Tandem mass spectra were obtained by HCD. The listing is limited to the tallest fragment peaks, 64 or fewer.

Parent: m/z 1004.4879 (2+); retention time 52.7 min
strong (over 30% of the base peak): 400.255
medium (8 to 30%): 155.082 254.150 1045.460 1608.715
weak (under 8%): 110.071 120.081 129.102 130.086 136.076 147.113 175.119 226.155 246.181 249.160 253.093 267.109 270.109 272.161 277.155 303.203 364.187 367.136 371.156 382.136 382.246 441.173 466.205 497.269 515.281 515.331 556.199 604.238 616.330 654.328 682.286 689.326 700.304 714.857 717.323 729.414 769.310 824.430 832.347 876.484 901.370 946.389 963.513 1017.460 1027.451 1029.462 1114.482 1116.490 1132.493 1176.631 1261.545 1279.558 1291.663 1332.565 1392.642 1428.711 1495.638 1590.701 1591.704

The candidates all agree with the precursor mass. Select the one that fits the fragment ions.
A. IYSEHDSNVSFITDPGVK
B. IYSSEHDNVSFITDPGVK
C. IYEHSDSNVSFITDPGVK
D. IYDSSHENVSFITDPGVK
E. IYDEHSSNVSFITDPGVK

Candidate B, IYSSEHDNVSFITDPGVK.

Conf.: very strong
Annotation: y1 147.113 | y2 246.181 | y3 303.203 | y4 400.255 | y5 515.281 | y6 616.330 | y7 729.414 | y8 876.484 | y9 963.513 | y11 1176.631 | y12 1291.663 | y13 1428.711 | y13++ 714.857 | b2 277.155 | b3 364.187 | b6 717.323 | b7 832.347 | b8 946.389 | b9 1045.460 | b10 1132.493 | b11 1279.558 | b12 1392.642 | b14 1608.715 | y1-H2O 129.102 | y1-NH3 130.086 | y4-H2O 382.246 | y5-H2O 497.269 | b9-H2O 1027.451 | b10-H2O 1114.482 | b11-H2O 1261.545 | b14-H2O 1590.701 | b14-NH3 1591.704 | a2 249.160 | a6 689.326 | a9 1017.460 | internal PG 155.082 | internal HD 253.093 | internal PGV 254.150 | internal EH 267.109 | internal DPG 270.109 | internal HDN 367.136 | internal TDPG 371.156 | internal EHD 382.136 | internal SSEH 441.173 | internal HDNV 466.205 | H immonium 110.071 | F immonium 120.081 | Y immonium 136.076